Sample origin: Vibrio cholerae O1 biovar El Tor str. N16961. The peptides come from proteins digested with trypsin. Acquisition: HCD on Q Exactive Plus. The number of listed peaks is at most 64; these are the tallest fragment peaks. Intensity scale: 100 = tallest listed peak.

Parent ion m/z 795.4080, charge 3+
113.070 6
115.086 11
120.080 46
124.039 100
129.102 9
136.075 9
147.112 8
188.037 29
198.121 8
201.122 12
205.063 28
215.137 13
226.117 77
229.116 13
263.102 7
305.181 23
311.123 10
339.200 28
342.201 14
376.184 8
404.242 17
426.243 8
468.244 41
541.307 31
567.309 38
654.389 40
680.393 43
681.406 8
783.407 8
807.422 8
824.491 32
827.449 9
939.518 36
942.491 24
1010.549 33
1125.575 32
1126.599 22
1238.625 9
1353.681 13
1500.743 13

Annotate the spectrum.
147.112 (y_1 +K), 305.181 (y_3 +SA), 541.307 (y_5 +HV), 654.389 (y_6 +L), 824.491 (y_8 +GI), 939.518 (y_9 +D), 1010.549 (y_10 +A), 1125.575 (y_11 +D), 1353.681 (y_13 +DL), 1500.743 (y_14 +F), 807.422 (y_15 2+ +I), 205.063 (b_2 +GM(+15.99)), 129.102 (y_1-H2O), 201.122 (y_2-NH3), 404.242 (y_8-NH3 2+), 198.121 (int PQ-CO), 226.117 (int PQ), 229.116 (int EV), 263.102 (int FD), 339.200 (int PQI), 342.201 (int IEV), 376.184 (int IFD), 468.244 (int PQIE), 567.309 (int PQIEV), 680.393 (int PQIEVI), 120.080 (imm. F)

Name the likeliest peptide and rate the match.
1. GM(+15.99)PQIEVIFDLDADGILHVSAK | 0.99

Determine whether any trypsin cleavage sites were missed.
Count: 0.

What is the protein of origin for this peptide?
Chaperone protein DnaK (dnaK, O34241), residues 467 to 488.